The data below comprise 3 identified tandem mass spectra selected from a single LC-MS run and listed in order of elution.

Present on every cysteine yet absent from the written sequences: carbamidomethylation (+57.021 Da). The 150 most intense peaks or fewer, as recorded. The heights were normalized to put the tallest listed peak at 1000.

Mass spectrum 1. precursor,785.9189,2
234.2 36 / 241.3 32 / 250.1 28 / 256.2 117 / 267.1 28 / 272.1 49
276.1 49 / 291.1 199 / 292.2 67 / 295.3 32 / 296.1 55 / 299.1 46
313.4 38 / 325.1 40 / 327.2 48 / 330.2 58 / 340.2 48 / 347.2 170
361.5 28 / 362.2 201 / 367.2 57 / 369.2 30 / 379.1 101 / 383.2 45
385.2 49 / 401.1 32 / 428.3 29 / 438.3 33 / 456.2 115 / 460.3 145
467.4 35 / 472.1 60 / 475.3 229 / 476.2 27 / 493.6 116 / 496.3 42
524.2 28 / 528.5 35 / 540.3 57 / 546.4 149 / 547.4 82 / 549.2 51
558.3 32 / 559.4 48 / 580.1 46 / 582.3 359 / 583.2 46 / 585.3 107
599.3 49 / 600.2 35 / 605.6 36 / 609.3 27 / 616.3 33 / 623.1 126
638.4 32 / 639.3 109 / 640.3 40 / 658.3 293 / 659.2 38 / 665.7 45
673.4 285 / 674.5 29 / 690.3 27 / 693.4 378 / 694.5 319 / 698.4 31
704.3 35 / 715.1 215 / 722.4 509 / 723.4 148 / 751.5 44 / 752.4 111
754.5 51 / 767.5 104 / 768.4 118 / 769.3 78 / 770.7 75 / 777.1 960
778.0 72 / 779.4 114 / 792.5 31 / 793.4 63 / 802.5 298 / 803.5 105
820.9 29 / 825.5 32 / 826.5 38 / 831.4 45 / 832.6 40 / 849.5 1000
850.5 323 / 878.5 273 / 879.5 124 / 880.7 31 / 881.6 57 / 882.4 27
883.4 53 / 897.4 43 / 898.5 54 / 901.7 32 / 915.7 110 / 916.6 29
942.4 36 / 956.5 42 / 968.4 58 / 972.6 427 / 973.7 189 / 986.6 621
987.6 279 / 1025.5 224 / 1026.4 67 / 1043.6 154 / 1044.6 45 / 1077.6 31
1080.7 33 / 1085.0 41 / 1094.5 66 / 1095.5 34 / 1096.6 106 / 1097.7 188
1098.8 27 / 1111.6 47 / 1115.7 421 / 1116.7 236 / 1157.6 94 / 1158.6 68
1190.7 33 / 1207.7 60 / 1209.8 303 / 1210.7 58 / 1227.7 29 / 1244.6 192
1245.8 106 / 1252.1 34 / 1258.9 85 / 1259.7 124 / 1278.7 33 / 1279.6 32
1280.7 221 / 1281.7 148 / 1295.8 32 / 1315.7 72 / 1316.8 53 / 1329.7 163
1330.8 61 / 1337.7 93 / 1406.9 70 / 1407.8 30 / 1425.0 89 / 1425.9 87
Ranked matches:
- AALAEEHGVFALAGSK	confident, 99%
Marked peaks: 849.5 y9, 777.1 p-H2O²⁺, 986.6 y10, 722.4 b7, 1115.7 y11, 693.4 y7, 850.5 y9 isotope, 1209.8 b12, 658.3 y13²⁺, 987.6 y10 isotope, 878.5 b9, 1116.7 y11 isotope, 475.3 y5, 1025.5 b10, 1280.7 b13, 715.1 y14²⁺, 362.2 y4, 291.1 y3, 1244.6 y12, 546.4 y6, 723.4 b7 isotope, 1281.7 b13 isotope, 623.1 y12²⁺, 879.5 b9 isotope, 256.2 b3, 456.2 b5, 779.4 b8, 585.3 b6, 1096.6 b11, 1337.7 b14, 1315.7 y13, 1026.4 b10 isotope, 1210.7 b12 isotope, 1316.8 y13 isotope, 327.2 b4, 234.2 y2, 438.3 b5-H2O, 792.5 y8, 428.3 a5, 476.2 y5 isotope

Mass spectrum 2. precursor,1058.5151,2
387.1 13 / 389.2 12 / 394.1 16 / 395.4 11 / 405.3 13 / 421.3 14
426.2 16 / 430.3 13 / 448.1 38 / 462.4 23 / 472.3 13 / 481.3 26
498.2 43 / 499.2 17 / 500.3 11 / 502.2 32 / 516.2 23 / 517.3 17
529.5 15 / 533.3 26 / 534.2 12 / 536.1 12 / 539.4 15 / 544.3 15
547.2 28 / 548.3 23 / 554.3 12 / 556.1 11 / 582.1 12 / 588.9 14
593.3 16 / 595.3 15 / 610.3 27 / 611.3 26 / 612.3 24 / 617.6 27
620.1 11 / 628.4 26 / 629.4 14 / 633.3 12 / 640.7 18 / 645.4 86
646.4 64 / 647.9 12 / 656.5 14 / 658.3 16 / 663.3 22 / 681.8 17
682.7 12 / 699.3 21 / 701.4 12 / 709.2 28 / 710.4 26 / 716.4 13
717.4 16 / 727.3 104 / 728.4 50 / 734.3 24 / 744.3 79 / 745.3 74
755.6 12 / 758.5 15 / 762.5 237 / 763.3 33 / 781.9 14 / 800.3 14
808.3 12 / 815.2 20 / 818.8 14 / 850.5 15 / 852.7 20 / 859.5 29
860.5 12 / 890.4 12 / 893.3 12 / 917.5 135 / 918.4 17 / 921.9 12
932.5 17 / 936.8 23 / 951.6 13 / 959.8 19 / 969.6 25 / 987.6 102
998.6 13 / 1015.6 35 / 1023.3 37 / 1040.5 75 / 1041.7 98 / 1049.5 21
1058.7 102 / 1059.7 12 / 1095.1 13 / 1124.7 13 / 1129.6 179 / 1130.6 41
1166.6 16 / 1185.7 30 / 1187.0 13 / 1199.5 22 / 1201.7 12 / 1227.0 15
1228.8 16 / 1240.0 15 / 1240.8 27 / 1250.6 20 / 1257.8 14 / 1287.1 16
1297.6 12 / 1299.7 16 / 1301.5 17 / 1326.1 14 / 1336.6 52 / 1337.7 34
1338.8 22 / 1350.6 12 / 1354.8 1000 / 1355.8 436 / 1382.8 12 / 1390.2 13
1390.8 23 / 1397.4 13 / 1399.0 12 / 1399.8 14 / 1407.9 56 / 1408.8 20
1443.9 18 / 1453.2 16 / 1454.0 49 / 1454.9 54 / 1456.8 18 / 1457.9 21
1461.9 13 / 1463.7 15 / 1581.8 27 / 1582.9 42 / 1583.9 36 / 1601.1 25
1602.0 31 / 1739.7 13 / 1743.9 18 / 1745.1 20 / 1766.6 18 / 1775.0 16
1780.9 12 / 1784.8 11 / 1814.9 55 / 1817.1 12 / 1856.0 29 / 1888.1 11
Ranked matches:
- SQDGQFVPQPDPFQNVAGGK	probable, 90%
Marked peaks: 1354.8 y13, 1355.8 y13 isotope, 762.5 b7, 1129.6 y11, 917.5 y9, 727.3 y14²⁺, 987.6 b9, 645.4 b6-H2O, 1454.9 y14 isotope, 1454.0 y14, 498.2 b5-H2O, 1582.9 y15-H2O, 1130.6 y11 isotope, 763.3 b7 isotope, 1856.0 b17, 859.5 b8, 1240.8 y12-NH3, 969.6 b9-H2O, 516.2 b5, 1199.5 b11, 663.3 b6, 918.4 y9 isotope, 860.5 b8 isotope

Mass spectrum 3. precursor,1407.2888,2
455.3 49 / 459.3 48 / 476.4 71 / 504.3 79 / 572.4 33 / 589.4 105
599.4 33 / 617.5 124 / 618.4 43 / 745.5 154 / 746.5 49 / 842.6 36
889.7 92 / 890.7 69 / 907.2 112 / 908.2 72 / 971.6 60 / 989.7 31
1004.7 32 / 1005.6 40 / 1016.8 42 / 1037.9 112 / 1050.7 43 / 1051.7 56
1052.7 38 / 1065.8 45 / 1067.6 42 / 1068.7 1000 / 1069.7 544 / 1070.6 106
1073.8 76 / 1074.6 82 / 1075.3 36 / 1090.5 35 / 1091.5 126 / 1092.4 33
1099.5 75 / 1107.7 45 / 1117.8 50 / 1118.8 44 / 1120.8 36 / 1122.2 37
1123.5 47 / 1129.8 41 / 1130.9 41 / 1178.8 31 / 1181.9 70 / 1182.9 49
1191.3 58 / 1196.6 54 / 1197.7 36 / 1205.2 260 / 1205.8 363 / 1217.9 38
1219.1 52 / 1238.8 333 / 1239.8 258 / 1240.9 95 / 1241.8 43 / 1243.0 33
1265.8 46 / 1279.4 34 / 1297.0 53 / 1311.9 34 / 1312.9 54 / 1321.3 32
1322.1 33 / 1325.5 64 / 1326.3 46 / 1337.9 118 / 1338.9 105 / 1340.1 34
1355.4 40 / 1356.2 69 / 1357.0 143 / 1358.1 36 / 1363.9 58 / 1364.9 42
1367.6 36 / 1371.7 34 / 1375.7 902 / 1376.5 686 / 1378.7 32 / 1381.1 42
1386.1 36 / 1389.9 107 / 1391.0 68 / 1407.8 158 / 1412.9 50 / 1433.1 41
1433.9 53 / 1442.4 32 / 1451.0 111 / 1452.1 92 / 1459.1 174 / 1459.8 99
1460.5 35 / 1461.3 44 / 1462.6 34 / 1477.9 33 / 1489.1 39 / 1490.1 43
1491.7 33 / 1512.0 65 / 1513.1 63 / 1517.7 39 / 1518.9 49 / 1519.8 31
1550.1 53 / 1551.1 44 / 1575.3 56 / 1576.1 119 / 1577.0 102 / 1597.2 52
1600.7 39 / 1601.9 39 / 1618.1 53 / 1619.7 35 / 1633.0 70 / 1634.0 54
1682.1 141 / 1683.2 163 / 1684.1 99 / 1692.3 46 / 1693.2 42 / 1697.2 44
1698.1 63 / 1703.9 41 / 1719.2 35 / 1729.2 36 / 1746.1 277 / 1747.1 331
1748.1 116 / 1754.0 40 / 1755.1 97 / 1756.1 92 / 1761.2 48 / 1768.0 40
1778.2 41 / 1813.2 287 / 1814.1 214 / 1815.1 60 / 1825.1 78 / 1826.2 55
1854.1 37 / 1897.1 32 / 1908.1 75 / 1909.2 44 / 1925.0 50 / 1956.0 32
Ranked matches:
- GYLGLLKPFGAM(+15.99)VLVGLPPEGLEISAR	confident, 99%
Marked peaks: 1068.7 y10, 1069.7 y10 isotope, 1238.8 y12, 1747.1 b17 isotope, 1746.1 b17, 1239.8 y12 isotope, 745.5 y7 or b7, 617.5 b6, 1576.1 b15, 1337.9 y13, 1451.0 y14, 589.4 a6, 1338.9 y13 isotope, 1577.0 b15 isotope, 1452.1 y14 isotope, 504.3 b5, 476.4 a5, 1633.0 b16, 1181.9 y11, 1363.9 b13, 1051.7 y10-NH3, 1634.0 b16 isotope, 1117.8 b11, 1182.9 y11 isotope, 1118.8 b11 isotope, 1050.7 y10-H2O, 618.4 b6 isotope, 1364.9 b13 isotope, 1768.0 y17, 1052.7 y10-NH3 isotope, 1729.2 b17-NH3, 842.6 b8, 599.4 b6-H2O, 989.7 b9

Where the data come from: Organism(s): Cutibacterium granulosum DSM 20700. The peptides come from proteins digested with trypsin. These are CID spectra acquired on Orbitrap Fusion Lumos. Expect fragment mass errors of up to 0.5 m/z.